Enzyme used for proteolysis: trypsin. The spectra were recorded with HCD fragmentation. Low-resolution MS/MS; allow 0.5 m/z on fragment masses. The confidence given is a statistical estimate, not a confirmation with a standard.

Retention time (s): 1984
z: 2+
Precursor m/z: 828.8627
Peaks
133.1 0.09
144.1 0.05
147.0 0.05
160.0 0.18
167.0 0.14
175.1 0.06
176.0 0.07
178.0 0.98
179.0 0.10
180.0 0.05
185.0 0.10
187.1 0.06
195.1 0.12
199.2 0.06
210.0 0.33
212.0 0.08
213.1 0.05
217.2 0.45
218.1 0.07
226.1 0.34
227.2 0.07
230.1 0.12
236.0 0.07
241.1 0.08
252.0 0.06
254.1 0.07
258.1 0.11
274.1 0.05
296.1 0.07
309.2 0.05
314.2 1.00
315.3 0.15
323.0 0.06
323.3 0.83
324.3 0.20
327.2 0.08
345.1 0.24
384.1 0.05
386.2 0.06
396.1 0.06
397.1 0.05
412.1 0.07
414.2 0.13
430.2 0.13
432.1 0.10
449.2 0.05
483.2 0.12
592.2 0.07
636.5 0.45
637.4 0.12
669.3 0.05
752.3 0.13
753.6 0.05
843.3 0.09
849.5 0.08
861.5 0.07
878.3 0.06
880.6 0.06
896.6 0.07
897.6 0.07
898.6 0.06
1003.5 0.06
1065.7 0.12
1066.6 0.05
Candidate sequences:
1) C(+57.02)PSSC(+57.02)PATC(+57.02)PPKPPT, high
Modifications: carbamidomethylation on C1, carbamidomethylation on C5 and carbamidomethylation on C9
Chemical formula: C68H109N19O23S3
Calculated monoisotopic mass: 1655.7106 Da
Mass error: +0.2 ppm
Explained intensity: 41%
Peptide ends: one end was not made by the enzyme
Interpreted peaks:
217.2 y2 +PT
314.2 y3 +P
636.5 y6 +PPK
897.6 y8 +TC(+57.02)
449.2 y8++
1065.7 y10 +PA
258.1 b2 +C(+57.02)P
345.1 b3 +S
432.1 b4 +S
592.2 b5 +C(+57.02)
861.5 b8 +PAT
199.2 y2-H2O
296.1 y3-H2O
880.6 y8-NH3
241.1 b2-NH3
327.2 b3-H2O
414.2 b4-H2O
843.3 b8-H2O
1003.5 b9-H2O
133.1 a1
230.1 a2
637.4 y6 isotope
1066.6 y10 isotope